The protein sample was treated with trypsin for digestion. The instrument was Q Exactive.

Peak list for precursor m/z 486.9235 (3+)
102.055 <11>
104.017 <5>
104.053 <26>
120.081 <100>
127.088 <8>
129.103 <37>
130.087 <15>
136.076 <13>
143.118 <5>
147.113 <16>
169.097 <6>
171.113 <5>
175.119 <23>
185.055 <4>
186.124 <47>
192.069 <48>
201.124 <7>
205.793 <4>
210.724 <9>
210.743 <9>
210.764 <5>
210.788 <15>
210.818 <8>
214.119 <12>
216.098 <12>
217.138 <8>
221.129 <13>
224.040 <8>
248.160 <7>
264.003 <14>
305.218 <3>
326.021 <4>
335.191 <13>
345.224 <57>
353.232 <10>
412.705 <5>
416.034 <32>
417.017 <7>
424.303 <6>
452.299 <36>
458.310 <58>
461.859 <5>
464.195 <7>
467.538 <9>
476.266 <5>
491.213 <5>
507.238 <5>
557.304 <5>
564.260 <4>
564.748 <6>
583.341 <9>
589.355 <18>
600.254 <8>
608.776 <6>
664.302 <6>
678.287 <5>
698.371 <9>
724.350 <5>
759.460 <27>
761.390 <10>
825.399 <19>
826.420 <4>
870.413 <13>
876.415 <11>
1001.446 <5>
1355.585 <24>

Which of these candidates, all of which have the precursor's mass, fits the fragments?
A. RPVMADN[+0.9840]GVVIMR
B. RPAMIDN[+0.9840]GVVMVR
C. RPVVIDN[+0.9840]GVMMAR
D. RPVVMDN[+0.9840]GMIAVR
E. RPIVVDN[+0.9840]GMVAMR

D, RPVVMDN[+0.9840]GMIAVR. Matched fragment ions of the b and y series: 2 for A, 1 for B, 4 for C, 12 for D and 2 for E.

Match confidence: very strong, 98%
Peak assignments: y1 (175.119) | y3 (345.224) | y4 (458.310) | y5 (589.355) | y7 (761.390) | y8 (876.415) | b3 (353.232) | b4 (452.299) | b5 (583.341) | b6 (698.371) | b8 (870.413) | b9 (1001.446) | a4 (424.303) | immonium M (104.053)